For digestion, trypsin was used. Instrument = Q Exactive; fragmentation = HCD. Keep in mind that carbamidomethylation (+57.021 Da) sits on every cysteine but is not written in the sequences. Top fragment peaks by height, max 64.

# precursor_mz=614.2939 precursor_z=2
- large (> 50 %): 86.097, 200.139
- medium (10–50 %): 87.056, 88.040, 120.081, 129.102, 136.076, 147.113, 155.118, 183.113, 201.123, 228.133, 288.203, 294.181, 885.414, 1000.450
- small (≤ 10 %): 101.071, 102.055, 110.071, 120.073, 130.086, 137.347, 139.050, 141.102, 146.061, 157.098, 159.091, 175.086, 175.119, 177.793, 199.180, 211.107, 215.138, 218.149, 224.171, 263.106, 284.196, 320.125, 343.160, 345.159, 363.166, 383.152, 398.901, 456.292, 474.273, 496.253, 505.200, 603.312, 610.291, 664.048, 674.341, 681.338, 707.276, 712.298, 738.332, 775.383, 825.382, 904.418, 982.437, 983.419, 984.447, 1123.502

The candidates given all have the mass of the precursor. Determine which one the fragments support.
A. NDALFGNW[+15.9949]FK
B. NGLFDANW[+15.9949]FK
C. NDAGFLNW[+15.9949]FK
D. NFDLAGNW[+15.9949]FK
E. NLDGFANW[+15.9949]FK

The answer is E, NLDGFANW[+15.9949]FK. Per candidate, the matched b and y ions number 4 for A, 5 for B, 5 for C, 4 for D and 9 for E.

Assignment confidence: probable
Labelled peaks: y(1) = 147.113; y(2) = 294.181; y(3) = 496.253; y(4) = 610.291; y(5) = 681.338; y(7) = 885.414; y(8) = 1000.450; b(2) = 228.133; b(3) = 343.160; y(1)-H2O = 129.102; y(1)-NH3 = 130.086; y(8)-H2O = 982.437; y(8)-NH3 = 983.419; b(2)-NH3 = 211.107; b(4)-NH3 = 383.152; a(1) = 87.056; a(2) = 200.139; DGF internal = 320.125; Imm-L/I = 86.097; Imm-D = 88.040; Imm-F = 120.081; Imm-W = 159.091